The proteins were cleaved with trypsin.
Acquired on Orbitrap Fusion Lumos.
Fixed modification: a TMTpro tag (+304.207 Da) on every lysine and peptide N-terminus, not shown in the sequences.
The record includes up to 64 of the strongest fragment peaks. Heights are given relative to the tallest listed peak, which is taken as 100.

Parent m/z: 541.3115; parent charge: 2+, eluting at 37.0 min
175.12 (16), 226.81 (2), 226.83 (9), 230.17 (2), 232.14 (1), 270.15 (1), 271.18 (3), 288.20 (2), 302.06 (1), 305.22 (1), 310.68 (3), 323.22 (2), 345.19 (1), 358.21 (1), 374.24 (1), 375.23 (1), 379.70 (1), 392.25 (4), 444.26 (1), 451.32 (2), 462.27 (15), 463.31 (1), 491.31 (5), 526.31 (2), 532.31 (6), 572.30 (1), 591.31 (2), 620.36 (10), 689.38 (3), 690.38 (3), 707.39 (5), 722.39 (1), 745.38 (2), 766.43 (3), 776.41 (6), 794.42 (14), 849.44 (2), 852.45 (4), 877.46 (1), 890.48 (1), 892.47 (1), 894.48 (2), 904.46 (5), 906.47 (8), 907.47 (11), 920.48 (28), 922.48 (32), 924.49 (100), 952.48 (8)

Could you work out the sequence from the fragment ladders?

The precursor at m/z 541.3115 with charge 2+ has a neutral mass of 1080.608 Da.

y ions in order from the C-terminus, measured from water plus a proton (19.018):
y1 175.12: +156.10 = R
y2 288.20: +113.08 = L/I
y3 375.23: +87.03 = S
y4 462.27: +87.04 = S
y5 591.31: +129.04 = E
y6 690.38: +99.07 = V
Remainder from the last y ion to MH+: 391.24 = S with the terminal +304.21

Here is the b series, read from the N-terminus and starting from a proton (1.007):
b1 392.25: +391.24 = S with the terminal +304.21
b2 491.31: +99.06 = V
b3 620.36: +129.05 = E
b4 707.39: +87.03 = S
b5 794.42: +87.03 = S
Final b -> MH+ less water: 269.19 = a gap, perhaps L/I + R

The matching peptide is SVESSIR; 1080.610 Da is its calculated mass. Telling L from I takes more than these masses.

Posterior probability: 99%
Interpreted peaks: [(175.12, "y1"), (288.20, "y2"), (375.23, "y3"), (462.27, "y4"), (591.31, "y5"), (690.38, "y6"), (392.25, "b1"), (491.31, "b2"), (620.36, "b3"), (707.39, "b4"), (794.42, "b5"), (271.18, "y2-17"), (358.21, "y3-17"), (444.26, "y4-18"), (689.38, "b4-18"), (776.41, "b5-18"), (766.43, "a5"), (532.31, "parent-18(2+)"), (305.22, "cleaved tag")]